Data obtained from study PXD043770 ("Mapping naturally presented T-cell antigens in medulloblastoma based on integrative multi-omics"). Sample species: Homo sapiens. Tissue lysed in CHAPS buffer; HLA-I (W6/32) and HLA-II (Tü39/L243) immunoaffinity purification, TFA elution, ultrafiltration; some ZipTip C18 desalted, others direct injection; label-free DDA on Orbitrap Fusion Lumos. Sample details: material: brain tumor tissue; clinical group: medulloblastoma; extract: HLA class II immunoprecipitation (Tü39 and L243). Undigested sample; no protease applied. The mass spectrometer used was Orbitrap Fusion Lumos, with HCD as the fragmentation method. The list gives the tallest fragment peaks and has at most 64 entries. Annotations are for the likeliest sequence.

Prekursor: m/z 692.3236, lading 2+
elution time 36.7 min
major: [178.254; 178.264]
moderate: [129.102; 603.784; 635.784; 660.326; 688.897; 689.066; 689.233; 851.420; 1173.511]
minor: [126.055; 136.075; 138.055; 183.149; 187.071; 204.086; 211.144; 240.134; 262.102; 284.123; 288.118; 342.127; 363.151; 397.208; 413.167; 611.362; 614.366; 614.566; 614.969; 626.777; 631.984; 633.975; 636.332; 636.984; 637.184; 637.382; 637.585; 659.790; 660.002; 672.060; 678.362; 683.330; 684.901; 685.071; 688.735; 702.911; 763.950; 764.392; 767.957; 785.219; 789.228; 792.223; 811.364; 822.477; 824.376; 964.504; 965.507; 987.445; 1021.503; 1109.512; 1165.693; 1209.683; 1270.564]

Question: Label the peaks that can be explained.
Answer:
m/z 136.075: Imm-Y
m/z 183.149: a2
m/z 187.071: y2-H2O
m/z 211.144: b2
m/z 262.102: y3
m/z 284.123: int. PGE
m/z 288.118: int. TGE
m/z 363.151: y4
m/z 397.208: b4
m/z 603.784: y12-CH4SO^2
m/z 626.777: y12-H2O^2
m/z 635.784: y12^2
m/z 660.326: p-CH4SO^2
m/z 824.376: y8
m/z 987.445: y9
m/z 1021.503: b9
m/z 1109.512: y11-CH4SO
m/z 1173.511: y11
m/z 1270.564: y12

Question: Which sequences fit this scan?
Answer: LPGEYSM(ox)KVTGEG
Estimated confidence: 0.98

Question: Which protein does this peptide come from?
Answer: Alpha-2-macroglobulin (A2M, P01023), residues 1308 to 1320.

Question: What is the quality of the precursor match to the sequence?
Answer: -4.4 ppm, based on a calculated m/z of 692.3267.

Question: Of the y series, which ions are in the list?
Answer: y3, y4, y8, y9, y11 and y12.

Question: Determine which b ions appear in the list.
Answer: b2, b4 and b9.